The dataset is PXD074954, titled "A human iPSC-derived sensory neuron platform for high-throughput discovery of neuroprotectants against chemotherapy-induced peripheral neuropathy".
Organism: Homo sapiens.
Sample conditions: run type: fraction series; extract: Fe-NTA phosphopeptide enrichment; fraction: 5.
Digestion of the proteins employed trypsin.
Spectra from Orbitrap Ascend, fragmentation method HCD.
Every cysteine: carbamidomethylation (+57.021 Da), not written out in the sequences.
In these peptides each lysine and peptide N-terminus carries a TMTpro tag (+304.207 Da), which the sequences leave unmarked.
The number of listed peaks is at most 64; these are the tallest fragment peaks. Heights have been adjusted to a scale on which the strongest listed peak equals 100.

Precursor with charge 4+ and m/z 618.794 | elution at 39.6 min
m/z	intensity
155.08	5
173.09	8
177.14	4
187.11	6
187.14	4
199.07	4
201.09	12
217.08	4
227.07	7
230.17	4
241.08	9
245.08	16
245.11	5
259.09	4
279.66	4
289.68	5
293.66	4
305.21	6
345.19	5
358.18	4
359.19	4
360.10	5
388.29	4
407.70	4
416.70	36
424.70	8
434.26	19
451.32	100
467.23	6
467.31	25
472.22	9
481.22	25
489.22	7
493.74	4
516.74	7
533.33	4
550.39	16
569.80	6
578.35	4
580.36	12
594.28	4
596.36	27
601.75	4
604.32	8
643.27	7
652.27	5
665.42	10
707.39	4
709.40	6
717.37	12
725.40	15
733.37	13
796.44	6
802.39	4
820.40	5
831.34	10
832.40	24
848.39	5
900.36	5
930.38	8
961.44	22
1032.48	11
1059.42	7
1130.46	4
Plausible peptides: {"ES[Phospho]TESSNTTIEDEDVK": 0.60, "EST[Phospho]ESSNTTIEDEDVK": 0.25, "anything else": 0.15}
Localization is not certain.
Taxon: Homo sapiens | Measured neutral mass: 2471.147 Da
Marked peaks, taking the likeliest candidate: tag ion = 305.21, DED internal = 360.10, b1 = 434.26, y1 = 451.32, y2 = 550.39, b3-H3PO4 = 604.32, y3 = 665.42, b4-H3PO4 = 733.37, b5-H3PO4 = 820.40, b4 = 831.34, b5-H2O = 900.36